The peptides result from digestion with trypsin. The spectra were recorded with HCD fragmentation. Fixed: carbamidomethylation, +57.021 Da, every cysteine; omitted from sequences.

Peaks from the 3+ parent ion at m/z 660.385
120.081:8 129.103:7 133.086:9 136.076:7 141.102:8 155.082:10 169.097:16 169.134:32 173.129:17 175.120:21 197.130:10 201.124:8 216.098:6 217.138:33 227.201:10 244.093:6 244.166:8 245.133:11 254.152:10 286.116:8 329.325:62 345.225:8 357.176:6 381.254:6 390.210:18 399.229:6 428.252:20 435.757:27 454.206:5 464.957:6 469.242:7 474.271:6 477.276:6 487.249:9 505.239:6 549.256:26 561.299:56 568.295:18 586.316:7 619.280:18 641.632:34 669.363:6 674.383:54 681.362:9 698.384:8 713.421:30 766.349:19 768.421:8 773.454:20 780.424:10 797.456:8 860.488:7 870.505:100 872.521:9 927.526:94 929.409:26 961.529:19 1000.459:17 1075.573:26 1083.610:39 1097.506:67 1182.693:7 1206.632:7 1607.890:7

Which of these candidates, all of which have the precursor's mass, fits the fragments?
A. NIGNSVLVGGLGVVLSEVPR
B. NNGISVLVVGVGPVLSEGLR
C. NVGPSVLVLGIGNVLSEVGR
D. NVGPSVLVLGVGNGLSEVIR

Answer: B
How many b and y ions match? 4 for A, 14 for B, 2 for C and 3 for D.

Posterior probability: 0.99
Peak labels: 870.51 is y8, 927.53 is y9, 561.30 is y5, 674.38 is y6, 1083.61 is y11, 435.76 is y8^2, 175.12 is y1, 773.45 is y7, 254.15 is int VGP, 780.42 is b8-NH3, 681.36 is b7-NH3, 286.12 is b3, 345.23 is y3, 797.46 is b8, 698.38 is b7, 1182.69 is y12, 474.27 is y4